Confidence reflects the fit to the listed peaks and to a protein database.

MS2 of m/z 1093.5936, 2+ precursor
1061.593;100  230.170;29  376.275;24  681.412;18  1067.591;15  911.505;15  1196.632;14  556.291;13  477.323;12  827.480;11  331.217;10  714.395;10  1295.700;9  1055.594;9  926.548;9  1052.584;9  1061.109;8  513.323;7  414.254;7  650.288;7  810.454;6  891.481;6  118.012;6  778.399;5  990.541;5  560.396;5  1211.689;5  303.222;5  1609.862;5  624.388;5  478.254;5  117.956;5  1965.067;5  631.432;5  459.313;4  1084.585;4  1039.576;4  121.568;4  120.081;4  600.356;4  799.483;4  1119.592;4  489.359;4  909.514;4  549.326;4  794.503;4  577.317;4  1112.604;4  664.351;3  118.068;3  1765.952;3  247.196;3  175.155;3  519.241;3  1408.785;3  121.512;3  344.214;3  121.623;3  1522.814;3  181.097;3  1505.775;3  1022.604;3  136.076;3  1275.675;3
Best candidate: [+229.1629]-TM[+15.9949]VSNLVEGVTEGFTK[+229.1629] (confidence 99%)
Modifications: a TMT 6/10/11-plex tag on the N-terminus, oxidation on M2 and a TMT 6/10/11-plex tag on K16; Elemental formula: C90[13C]8H162N20[15N]2O31S; Theoretical neutral mass: 2185.1706 Da; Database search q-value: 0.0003; Protein match: Large ribosomal subunit protein uL6 (rplF, A0A222ETZ5); Protein positions: 70-85; Taxon: Qipengyuania flava; Order taken from the database: G9-V10
Matched peaks: 120.081 imm(F); 230.170 intact tag; 303.222 a(1); 331.217 b(1); 376.275 y(1); 414.254 b(2)-CH4SO; 459.313 y(2)-H2O; 477.323 y(2); 478.254 b(2); 513.323 b(3)-CH4SO; 549.326 a(3); 577.317 b(3); 600.356 b(4)-CH4SO; 624.388 y(3); 664.351 b(4); 681.412 y(4); 714.395 b(5)-CH4SO; 778.399 b(5); 810.454 y(5); 827.480 b(6)-CH4SO; 891.481 b(6); 911.505 y(6); 926.548 b(7)-CH4SO; 990.541 b(7); 1055.594 b(8)-CH4SO; 1061.593 p-CH4SO²⁺; 1067.591 y(8); 1084.585 p-H2O²⁺; 1119.592 b(8); 1196.632 y(9); 1211.689 b(10)-CH4SO; 1275.675 b(10); 1295.700 y(10); 1408.785 y(11); 1505.775 b(12); 1522.814 y(12); 1609.862 y(13)

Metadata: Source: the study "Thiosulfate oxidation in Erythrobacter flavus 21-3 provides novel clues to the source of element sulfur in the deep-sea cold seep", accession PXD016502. Source organism: Qipengyuania flava. Sample conditions: strain: 21-3; genome: CP032228; material: cells; genotype: wild type; medium: 2216E marine broth in artificial seawater. The digesting enzyme was trypsin. These are HCD spectra acquired on Q Exactive Plus.